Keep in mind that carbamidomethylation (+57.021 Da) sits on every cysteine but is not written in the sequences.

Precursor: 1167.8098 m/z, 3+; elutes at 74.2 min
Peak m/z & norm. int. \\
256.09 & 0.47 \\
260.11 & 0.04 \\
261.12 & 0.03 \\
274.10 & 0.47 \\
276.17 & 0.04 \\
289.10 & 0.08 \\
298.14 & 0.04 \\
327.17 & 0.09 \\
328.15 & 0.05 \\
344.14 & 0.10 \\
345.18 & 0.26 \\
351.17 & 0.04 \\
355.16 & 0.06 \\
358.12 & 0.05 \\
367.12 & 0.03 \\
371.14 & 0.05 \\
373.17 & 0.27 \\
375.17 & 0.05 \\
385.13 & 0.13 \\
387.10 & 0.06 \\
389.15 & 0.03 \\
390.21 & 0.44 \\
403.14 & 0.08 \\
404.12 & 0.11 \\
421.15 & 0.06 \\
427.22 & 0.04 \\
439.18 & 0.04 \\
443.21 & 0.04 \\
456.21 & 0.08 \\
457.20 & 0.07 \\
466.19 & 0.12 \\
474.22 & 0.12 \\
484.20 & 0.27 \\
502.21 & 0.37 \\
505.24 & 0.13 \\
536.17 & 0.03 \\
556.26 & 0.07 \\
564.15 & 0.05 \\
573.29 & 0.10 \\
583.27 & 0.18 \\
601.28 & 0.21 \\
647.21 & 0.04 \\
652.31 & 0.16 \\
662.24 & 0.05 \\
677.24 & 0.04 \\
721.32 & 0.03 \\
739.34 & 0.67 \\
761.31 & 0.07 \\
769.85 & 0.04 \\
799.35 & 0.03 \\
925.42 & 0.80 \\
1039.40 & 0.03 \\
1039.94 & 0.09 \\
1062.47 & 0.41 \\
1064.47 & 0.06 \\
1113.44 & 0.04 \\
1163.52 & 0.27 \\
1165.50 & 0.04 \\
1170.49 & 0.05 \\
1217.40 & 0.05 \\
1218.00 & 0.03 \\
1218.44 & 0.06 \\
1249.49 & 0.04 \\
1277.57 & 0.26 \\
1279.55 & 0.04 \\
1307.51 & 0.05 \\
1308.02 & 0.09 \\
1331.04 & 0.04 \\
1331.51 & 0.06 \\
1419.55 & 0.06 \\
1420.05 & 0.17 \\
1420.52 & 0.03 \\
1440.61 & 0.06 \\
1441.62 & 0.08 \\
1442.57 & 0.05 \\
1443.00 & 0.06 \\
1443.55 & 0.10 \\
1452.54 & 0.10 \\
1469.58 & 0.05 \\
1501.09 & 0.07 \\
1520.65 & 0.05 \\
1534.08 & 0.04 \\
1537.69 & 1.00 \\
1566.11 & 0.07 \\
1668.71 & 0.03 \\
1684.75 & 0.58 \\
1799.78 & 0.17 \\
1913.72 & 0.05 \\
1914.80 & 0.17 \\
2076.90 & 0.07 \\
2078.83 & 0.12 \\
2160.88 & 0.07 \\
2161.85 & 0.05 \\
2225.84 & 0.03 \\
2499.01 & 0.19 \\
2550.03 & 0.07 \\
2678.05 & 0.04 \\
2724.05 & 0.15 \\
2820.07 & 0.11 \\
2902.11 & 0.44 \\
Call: GTDVEVCQDCLM(ox)YDDFPYNTHWSFDNTR (confident)
PTMs: oxidation on M12
Calculated monoisotopic mass: 3500.4020 Da
Share of listed intensity explained: 68%
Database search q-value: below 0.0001
Protein match: NAD-dependent epimerase/dehydratase domain-containing protein (SMACR_07303, A0A8S8ZPY3)
Protein's organism: Sordaria macrospora
Precursor neutral mass: 3500.408 Da
Residues the ladder does not order: G1-D3, Q8-Y13, P17-Y18, T27-R28
Peak identities:
276.17: y2
390.21: y3
505.24: y4
652.31: y5
739.34: y6
925.42: y7
1062.47: y8
1163.52: y9
1277.57: y10
1537.69: y12
1684.75: y13
1799.78: y14
1914.80: y15
274.10: b3
373.17: b4
502.21: b5
601.28: b6
761.31: b7
721.32: y6-18
1520.65: y12-17
2724.05: y21-17
1442.57: y22-17^2
256.09: b3-18
355.16: b4-18
484.20: b5-18
583.27: b6-18
345.18: a4
474.22: a5
573.29: a6
260.11: int VC
261.12: int LM(ox)
289.10: int CQ
344.14: int DVE
371.14: int EVC-18
375.17: int PYN
389.15: int EVC
404.12: int CQD
443.21: int DVEV
564.15: int CQDC
799.35: int PYNTHW

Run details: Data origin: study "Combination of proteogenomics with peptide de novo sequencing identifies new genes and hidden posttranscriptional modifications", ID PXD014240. Species sampled: Sordaria macrospora. Recorded for this sample: strain: R19027 (wild type); genotype: wild type; genome: PRJNA391581; material: mycelium; time: 7 days; medium: BMM liquid medium; method: trypsin digestion, pH 8. Protease used: trypsin.